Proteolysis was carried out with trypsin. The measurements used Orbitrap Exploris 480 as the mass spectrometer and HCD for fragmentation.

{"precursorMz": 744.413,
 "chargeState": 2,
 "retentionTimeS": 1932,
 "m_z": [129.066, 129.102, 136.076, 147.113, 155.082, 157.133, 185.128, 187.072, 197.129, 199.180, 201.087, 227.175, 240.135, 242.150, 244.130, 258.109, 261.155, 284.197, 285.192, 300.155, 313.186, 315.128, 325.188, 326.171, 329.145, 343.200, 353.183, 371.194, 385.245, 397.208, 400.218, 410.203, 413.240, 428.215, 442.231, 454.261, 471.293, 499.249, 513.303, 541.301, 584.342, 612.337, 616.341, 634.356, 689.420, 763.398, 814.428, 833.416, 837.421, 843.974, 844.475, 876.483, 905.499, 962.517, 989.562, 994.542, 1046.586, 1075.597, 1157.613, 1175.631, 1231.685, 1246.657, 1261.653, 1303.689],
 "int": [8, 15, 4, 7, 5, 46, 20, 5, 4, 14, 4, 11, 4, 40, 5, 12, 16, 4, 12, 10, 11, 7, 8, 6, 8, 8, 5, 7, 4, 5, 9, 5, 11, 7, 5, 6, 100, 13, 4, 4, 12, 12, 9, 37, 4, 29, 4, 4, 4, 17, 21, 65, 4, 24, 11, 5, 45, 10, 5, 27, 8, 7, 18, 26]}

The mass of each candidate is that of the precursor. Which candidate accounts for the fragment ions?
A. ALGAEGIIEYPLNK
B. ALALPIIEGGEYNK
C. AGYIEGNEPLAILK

A = ALGAEGIIEYPLNK. Matching the b and y ions to the spectrum gives 17 for A, 4 for B and 2 for C.

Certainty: 0.99
Fragment annotation:
y1 +K	147.11
y2 +N	261.16
y4 +PL	471.29
y5 +Y	634.36
y6 +E	763.40
y7 +I	876.48
y8 +I	989.56
y9 +G	1046.59
y10 +E	1175.63
y11 +A	1246.66
y12 +G	1303.69
b2 +AL	185.13
b3 +G	242.15
b4 +A	313.19
b5 +E	442.23
b6 +G	499.25
b7 +I	612.34
y1-H2O	129.10
y2-NH3	244.13
y4-NH3	454.26
y10-H2O	1157.61
a2	157.13
a4	285.19
a7	584.34
int(GA)	129.07
int(EG)	187.07
int(II-CO)	199.18
int(AE)	201.09
int(II)	227.18
int(GAE)	258.11
int(GII)	284.20
int(EGI)	300.16
int(GAEG)	315.13
int(PLN)	325.19
int(LGAE)	371.19
int(EGII)	413.24
Imm-Y	136.08